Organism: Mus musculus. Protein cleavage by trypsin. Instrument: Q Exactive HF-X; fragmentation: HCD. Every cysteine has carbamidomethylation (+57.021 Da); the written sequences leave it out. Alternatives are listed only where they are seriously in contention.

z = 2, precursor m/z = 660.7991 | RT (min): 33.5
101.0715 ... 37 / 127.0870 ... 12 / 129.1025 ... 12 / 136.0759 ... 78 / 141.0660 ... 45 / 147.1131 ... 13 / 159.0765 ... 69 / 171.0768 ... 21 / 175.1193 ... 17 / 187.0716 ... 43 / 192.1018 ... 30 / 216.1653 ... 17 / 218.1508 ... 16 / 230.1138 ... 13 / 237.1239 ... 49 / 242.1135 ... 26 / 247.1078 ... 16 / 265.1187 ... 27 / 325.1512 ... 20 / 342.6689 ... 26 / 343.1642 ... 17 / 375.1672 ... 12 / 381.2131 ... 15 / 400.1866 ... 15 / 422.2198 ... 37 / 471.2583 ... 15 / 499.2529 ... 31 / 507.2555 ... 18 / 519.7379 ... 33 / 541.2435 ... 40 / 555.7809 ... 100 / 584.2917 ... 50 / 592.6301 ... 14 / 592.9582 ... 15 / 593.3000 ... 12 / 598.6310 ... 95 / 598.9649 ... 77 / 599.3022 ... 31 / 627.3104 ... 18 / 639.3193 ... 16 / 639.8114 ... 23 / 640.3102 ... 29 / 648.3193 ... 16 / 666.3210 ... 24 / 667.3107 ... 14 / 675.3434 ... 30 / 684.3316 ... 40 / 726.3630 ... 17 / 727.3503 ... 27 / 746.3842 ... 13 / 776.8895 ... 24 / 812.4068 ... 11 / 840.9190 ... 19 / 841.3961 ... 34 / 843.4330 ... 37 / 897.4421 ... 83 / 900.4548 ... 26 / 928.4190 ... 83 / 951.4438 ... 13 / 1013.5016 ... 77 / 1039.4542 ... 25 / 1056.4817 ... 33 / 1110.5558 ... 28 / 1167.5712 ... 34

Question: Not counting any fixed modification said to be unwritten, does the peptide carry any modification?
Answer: Nope.

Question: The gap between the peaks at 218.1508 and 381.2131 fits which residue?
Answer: The step is 163.0623; tyrosine (Y) has residue mass 163.0633 and matches it.

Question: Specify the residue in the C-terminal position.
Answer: Lysine (K)

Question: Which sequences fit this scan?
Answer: YTQSNSVCYAK
Reliability: very strong, 99%

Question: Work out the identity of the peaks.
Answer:
928.4190 y8
136.0759 imm. Y
237.1239 a2
541.2435 y4
101.0715 imm. Q
841.3961 y7
519.7379 y9-H2O++
1056.4817 y9
640.3102 y5
265.1187 b2
727.3503 y6
1039.4542 y9-NH3
218.1508 y2
247.1078 b2-H2O
381.2131 y3
147.1131 y1
375.1672 b3-H2O
129.1025 y1-H2O

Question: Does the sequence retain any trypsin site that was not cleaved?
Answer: Missed sites: 0.